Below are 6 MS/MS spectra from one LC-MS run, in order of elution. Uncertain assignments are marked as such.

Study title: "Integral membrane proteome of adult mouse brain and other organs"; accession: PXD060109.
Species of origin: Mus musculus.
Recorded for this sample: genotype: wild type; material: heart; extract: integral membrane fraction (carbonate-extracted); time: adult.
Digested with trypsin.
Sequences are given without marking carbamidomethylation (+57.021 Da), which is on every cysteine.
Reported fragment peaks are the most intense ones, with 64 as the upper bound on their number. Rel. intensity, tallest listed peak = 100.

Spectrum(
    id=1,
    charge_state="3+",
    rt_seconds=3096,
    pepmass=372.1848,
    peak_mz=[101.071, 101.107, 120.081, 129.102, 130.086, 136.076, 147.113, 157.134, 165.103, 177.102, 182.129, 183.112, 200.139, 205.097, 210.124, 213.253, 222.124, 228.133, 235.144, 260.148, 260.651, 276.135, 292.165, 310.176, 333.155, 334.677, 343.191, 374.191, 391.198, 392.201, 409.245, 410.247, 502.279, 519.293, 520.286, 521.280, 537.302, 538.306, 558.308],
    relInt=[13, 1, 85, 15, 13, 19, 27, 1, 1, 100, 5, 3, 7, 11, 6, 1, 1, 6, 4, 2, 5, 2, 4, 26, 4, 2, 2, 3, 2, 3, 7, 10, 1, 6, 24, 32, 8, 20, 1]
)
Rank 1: not identified

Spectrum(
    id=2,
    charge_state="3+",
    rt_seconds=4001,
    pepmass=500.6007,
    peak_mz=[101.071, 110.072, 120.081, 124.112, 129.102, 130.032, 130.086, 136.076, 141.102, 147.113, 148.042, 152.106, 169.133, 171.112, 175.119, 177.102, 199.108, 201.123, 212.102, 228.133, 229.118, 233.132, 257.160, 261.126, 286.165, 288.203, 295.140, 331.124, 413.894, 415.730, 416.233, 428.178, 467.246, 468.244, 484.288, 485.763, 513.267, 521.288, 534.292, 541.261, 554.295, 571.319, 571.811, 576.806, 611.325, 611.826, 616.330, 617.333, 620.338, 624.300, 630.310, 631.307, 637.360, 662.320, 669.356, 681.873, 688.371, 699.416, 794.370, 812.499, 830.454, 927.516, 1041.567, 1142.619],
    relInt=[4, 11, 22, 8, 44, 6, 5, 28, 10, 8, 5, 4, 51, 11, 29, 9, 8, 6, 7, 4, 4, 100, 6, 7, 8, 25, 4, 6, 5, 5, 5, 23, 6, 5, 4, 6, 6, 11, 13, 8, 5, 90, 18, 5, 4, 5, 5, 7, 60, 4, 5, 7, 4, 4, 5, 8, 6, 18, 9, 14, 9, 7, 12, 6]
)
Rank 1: unassigned

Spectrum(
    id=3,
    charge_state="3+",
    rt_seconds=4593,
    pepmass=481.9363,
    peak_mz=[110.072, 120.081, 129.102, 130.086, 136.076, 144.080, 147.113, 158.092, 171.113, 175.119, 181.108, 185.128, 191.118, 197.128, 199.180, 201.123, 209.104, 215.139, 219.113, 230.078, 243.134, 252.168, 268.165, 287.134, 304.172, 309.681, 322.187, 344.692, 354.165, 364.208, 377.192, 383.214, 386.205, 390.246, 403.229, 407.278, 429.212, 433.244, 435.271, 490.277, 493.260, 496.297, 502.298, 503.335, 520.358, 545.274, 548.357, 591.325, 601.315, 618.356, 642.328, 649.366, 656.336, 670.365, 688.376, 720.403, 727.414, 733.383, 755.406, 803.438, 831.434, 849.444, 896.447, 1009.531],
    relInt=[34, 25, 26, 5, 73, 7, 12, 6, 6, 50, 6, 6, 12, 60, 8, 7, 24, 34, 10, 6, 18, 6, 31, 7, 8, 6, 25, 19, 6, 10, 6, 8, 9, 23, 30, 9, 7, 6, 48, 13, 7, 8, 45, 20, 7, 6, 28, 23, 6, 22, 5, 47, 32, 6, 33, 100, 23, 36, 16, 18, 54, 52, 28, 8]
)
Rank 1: unknown

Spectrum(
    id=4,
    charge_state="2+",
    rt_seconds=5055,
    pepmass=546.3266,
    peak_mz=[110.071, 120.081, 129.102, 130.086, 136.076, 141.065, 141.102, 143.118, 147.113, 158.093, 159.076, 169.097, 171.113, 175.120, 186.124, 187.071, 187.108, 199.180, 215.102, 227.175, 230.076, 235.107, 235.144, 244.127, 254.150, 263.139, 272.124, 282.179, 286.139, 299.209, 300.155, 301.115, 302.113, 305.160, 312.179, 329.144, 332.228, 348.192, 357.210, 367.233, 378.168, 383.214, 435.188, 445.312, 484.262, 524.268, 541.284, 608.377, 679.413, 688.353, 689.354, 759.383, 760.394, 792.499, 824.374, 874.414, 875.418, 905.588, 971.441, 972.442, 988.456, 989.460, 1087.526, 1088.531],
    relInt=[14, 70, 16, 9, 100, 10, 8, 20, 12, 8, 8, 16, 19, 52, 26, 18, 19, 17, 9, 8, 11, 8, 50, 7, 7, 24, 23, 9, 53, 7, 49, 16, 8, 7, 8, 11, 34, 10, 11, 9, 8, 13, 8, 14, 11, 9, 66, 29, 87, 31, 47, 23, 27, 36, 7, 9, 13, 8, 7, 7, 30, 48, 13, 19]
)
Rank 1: unidentified
Some peaks fit a peptide that may have been co-isolated: LGDVYVNDAFGTAHR [z=3] - 171.113 [b2+], 175.120 [y1+], 286.139 [b3+], 312.179 [y2+], 383.214 [y3+], 484.262 [y4+], 541.284 [y5+], 688.353 [y6+], 874.414 [y8+], 988.456 [y9+], 1087.526 [y10+]

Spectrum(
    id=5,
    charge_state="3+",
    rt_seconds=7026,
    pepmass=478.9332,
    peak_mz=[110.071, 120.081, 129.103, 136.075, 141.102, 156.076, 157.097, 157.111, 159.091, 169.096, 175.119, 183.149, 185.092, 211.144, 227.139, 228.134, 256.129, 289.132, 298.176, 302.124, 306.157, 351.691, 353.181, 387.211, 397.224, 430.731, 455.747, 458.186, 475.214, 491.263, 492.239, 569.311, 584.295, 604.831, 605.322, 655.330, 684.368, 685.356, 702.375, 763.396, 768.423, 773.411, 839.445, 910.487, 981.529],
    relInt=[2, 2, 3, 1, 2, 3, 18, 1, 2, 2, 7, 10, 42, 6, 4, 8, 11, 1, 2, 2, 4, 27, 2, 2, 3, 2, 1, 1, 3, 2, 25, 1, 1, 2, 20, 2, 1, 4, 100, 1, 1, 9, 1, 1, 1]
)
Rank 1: unassigned

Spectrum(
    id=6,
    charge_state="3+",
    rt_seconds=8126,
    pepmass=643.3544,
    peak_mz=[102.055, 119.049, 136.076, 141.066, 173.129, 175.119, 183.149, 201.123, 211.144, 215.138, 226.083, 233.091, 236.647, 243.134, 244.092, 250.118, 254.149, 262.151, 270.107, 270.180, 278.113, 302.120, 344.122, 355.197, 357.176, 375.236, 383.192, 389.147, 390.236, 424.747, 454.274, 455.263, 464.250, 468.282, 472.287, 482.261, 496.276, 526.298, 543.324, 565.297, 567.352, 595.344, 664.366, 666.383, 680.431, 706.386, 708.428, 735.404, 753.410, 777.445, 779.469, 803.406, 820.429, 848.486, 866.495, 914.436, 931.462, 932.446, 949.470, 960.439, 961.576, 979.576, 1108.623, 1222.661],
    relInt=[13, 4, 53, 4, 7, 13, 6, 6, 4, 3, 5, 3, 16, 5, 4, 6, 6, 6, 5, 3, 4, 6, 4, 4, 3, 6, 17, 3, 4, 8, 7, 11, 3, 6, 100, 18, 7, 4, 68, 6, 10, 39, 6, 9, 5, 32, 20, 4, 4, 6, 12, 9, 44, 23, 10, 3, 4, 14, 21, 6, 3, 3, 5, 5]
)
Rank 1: unidentified